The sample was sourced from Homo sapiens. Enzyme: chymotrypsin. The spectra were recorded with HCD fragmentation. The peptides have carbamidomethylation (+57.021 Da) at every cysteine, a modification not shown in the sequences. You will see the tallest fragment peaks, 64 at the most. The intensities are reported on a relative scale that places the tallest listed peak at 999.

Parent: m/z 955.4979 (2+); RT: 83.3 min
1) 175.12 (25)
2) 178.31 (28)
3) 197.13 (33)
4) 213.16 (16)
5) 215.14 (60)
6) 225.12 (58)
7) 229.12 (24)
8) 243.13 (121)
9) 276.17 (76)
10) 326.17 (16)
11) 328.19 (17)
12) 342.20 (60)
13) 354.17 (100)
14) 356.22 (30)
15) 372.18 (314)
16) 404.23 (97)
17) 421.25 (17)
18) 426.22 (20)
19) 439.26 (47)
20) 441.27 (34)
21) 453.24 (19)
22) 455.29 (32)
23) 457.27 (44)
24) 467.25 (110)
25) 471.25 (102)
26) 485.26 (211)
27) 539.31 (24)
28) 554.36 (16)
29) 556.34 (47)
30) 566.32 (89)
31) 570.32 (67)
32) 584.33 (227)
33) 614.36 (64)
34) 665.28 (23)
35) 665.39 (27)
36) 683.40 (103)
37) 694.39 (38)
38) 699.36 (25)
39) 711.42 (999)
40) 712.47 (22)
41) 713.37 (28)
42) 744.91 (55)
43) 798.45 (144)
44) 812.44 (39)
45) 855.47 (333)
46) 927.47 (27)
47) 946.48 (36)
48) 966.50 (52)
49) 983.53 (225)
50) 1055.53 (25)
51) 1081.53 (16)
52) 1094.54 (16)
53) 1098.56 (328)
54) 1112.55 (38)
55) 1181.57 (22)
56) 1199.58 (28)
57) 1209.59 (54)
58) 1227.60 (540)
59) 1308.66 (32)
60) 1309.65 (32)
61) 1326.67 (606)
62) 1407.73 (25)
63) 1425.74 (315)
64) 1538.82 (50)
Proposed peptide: ELEIVVEDQGSPPLQTR (prob. 99%)
Modifications: none; Elemental formula: C82H136N22O30; Calculated monoisotopic mass: 1908.9793 Da; Precursor error: +1.0 ppm; Intensity explained: 92%; Backbone bonds with an ion: 14 of 16; Protein: Protocadherin-12 (PCDH12, Q9NPG4); Protein positions: 672-688; Order not fixed by the main ion series: E1-L2, P13-L14
Interpreted peaks: 175.12 -> y1 | 276.17 -> y2 | 404.23 -> y3 | 614.36 -> y5 | 711.42 -> y6 | 798.45 -> y7 | 855.47 -> y8 | 983.53 -> y9 | 1098.56 -> y10 | 1227.60 -> y11 | 1326.67 -> y12 | 1425.74 -> y13 | 713.37 -> y13²⁺ | 1538.82 -> y14 | 243.13 -> b2 | 372.18 -> b3 | 485.26 -> b4 | 584.33 -> b5 | 683.40 -> b6 | 812.44 -> b7 | 927.47 -> b8 | 1055.53 -> b9 | 1112.55 -> b10 | 1199.58 -> b11 | 694.39 -> y6-NH3 | 966.50 -> y9-NH3 | 1081.53 -> y10-NH3 | 1209.59 -> y11-H2O | 1308.66 -> y12-H2O | 1309.65 -> y12-NH3 | 1407.73 -> y13-H2O | 225.12 -> b2-H2O | 354.17 -> b3-H2O | 467.25 -> b4-H2O | 566.32 -> b5-H2O | 665.39 -> b6-H2O | 1094.54 -> b10-H2O | 1181.57 -> b11-H2O | 215.14 -> a2 | 457.27 -> a4 | 556.34 -> a5 | 213.16 -> int. IV | 229.12 -> int. VE | 328.19 -> int. VVE | 342.20 -> int. EIV | 356.22 -> int. LEI | 441.27 -> int. EIVV | 455.29 -> int. LEIV